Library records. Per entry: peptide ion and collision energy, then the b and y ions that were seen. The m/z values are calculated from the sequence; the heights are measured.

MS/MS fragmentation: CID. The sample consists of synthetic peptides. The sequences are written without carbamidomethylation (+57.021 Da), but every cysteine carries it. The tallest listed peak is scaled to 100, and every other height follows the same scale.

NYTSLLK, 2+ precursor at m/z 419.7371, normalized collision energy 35
<peaks>
147.113  3.1 "y1";
260.197  3.5 "y2";
278.114  36.9 "b2";
281.184  0.1 "y5^2";
362.716  4.5 "y6^2";
373.281  1.4 "y3";
379.161  2.0 "b3";
460.313  7.5 "y4";
466.193  0.1 "b4";
561.361  100.0 "y5";
579.277  0.5 "b5";
692.361  1.8 "b6";
724.424  4.3 "y6"
</peaks>

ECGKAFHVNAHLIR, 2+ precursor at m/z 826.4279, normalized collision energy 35
<peaks>
288.203  5.2 "y2";
290.081  2.8 "b2";
347.102  1.7 "b3";
401.287  9.7 "y3";
411.751  0.2 "y7^2";
475.197  2.8 "b4";
480.280  1.6 "y8^2";
522.240  1.1 "b9^2";
538.346  26.1 "y4";
546.234  8.4 "b5";
553.815  1.4 "y9^2";
589.333  8.0 "y10^2";
609.383  19.4 "y5";
626.288  2.5 "b11^2";
653.381  12.0 "y11^2";
681.891  39.0 "y12^2";
693.302  15.4 "b6";
723.426  69.9 "y6";
739.372  3.3 "b13^2";
761.907  33.4 "y13^2";
822.494  5.0 "y7";
830.361  0.9 "b7";
929.430  21.4 "b8";
959.553  100.0 "y8";
1043.473  6.7 "b9";
1106.622  79.3 "y9";
1114.510  8.5 "b10";
1177.659  69.3 "y10";
1251.569  6.7 "b11";
1305.754  1.6 "y11";
1362.775  4.2 "y12";
1364.653  5.7 "b12";
1477.737  14.2 "b13";
1522.806  0.1 "y13"
</peaks>

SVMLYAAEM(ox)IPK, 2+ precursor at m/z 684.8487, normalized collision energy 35
<peaks>
244.166  65.9 "y2";
318.148  22.0 "b3";
357.250  28.7 "y3";
388.205  15.2 "y7^2";
431.232  28.1 "b4";
469.736  9.8 "y8^2";
504.285  50.0 "y4";
526.278  12.6 "y9^2";
591.799  47.6 "y10^2";
594.296  41.7 "b5";
633.328  61.8 "y5";
641.333  66.6 "y11^2";
665.333  35.8 "b6";
704.365  65.7 "y6";
736.370  14.1 "b7";
775.402  86.6 "y7";
865.412  33.2 "b8";
938.465  89.6 "y8";
1012.448  45.1 "b9";
1051.549  30.0 "y9";
1125.532  100.0 "b10";
1182.590  14.4 "y10";
1222.585  19.3 "b11";
1281.658  0.5 "y11"
</peaks>

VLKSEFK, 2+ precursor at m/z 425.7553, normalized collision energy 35
<peaks>
147.113  4.1 "y1";
213.160  16.6 "b2";
255.632  0.3 "y4^2";
279.168  0.3 "b5^2";
294.181  72.5 "y2";
319.679  14.0 "y5^2";
341.255  2.0 "b3";
376.221  20.7 "y6^2";
510.256  31.4 "y4";
557.329  54.2 "b5";
638.351  100.0 "y5";
704.398  8.3 "b6";
751.435  12.9 "y6"
</peaks>

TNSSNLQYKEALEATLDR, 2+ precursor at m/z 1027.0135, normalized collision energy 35
<peaks>
290.146  0.4 "y2";
390.162  0.3 "b4";
403.230  4.1 "y3";
504.205  9.7 "b5";
504.278  9.7 "y4";
509.264  0.5 "y9^2";
518.757  0.4 "b9^2";
573.312  0.5 "y10^2";
575.315  26.7 "y5";
583.278  2.6 "b10^2";
617.289  4.9 "b6";
654.843  1.5 "y11^2";
675.338  1.9 "b12^2";
704.357  24.2 "y6";
718.873  1.5 "y12^2";
745.348  3.1 "b7";
775.378  4.0 "b14^2";
775.415  4.0 "y13^2";
817.441  27.7 "y7";
825.902  2.0 "b15^2";
832.436  7.3 "y14^2";
875.952  16.8 "y15^2";
882.444  1.9 "b16^2";
888.479  59.6 "y8";
908.411  6.7 "b8";
919.468  31.7 "y16^2";
939.958  0.8 "b17^2";
976.490  8.5 "y17^2";
1017.521  100.0 "y9";
1036.506  2.2 "b9";
1145.616  57.3 "y10";
1165.548  14.6 "b10";
1236.585  11.7 "b11";
1308.679  71.5 "y11";
1349.670  9.4 "b12";
1436.738  36.4 "y12";
1478.712  12.5 "b13";
1549.749  19.1 "b14";
1549.822  19.1 "y13";
1650.797  2.2 "b15";
1663.865  4.1 "y14";
1750.897  1.2 "y15";
1763.881  1.3 "b16";
1837.929  1.3 "y16";
1878.908  23.2 "b17"
</peaks>

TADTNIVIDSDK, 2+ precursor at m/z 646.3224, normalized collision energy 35
<peaks>
262.140  0.8 "y2";
288.119  8.2 "b3";
349.172  12.8 "y3";
389.167  9.7 "b4";
395.221  1.1 "y7^2";
452.243  1.3 "y8^2";
464.199  31.3 "y4";
503.210  7.4 "b5";
560.280  11.8 "y10^2";
577.283  44.7 "y5";
595.799  13.1 "y11^2";
616.294  29.6 "b6";
676.351  100.0 "y6";
715.362  17.5 "b7";
789.435  32.1 "y7";
828.446  11.7 "b8";
903.478  37.8 "y8";
943.473  10.0 "b9";
1004.526  19.7 "y9";
1030.505  2.1 "b10";
1119.553  58.3 "y10";
1145.532  3.2 "b11";
1190.590  1.0 "y11"
</peaks>

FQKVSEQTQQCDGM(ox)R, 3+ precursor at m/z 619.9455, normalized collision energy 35
<peaks>
175.119  0.6 "y1";
190.092  0.1 "y3^2";
247.605  0.5 "y4^2";
276.134  29.6 "b2";
295.668  0.6 "b5^2";
322.154  3.9 "y2";
327.620  6.4 "y5^2";
360.190  0.3 "b6^2";
379.176  22.7 "y3";
391.650  9.5 "y6^2";
404.229  12.6 "b3";
424.219  7.7 "b7^2";
455.679  12.7 "y7^2";
474.743  13.4 "b8^2";
494.203  34.6 "y4";
503.298  21.9 "b4";
506.203  29.6 "y8^2";
538.772  38.6 "b9^2";
570.232  14.7 "y9^2";
590.330  19.2 "b5";
602.801  56.0 "b10^2";
634.753  6.9 "y10^2";
654.233  83.4 "y5";
678.269  19.0 "y11^2";
682.817  9.9 "b11^2";
719.372  28.8 "b6";
727.804  22.4 "y12^2";
740.330  14.4 "b12^2";
768.841  1.4 "b13^2";
782.292  100.0 "y6";
791.851  40.5 "y13^2";
842.359  3.6 "b14^2";
847.431  28.6 "b7";
855.880  2.7 "y14^2";
910.351  19.6 "y7";
948.479  18.1 "b8";
1011.398  11.5 "y8";
1076.537  11.2 "b9";
1139.457  0.6 "y9";
1204.596  2.9 "b10"
</peaks>

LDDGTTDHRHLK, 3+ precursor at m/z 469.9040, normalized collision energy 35
<peaks>
147.113  1.1 "y1";
199.132  0.3 "y3^2";
229.118  29.7 "b2";
260.197  1.0 "y2";
277.182  0.1 "y4^2";
344.145  7.4 "b3";
345.712  45.8 "y5^2";
397.256  1.2 "y3";
401.167  1.1 "b4";
403.225  3.0 "y6^2";
502.214  0.9 "b5";
504.273  3.3 "y8^2";
506.228  0.7 "b9^2";
532.783  24.8 "y9^2";
553.357  1.3 "y4";
574.758  2.6 "b10^2";
590.297  100.0 "y10^2";
603.262  0.6 "b6";
631.300  4.3 "b11^2";
647.810  39.9 "y11^2";
690.416  4.5 "y5";
718.289  9.3 "b7";
805.443  0.1 "y6";
855.348  0.1 "b8";
1179.587  0.1 "y10"
</peaks>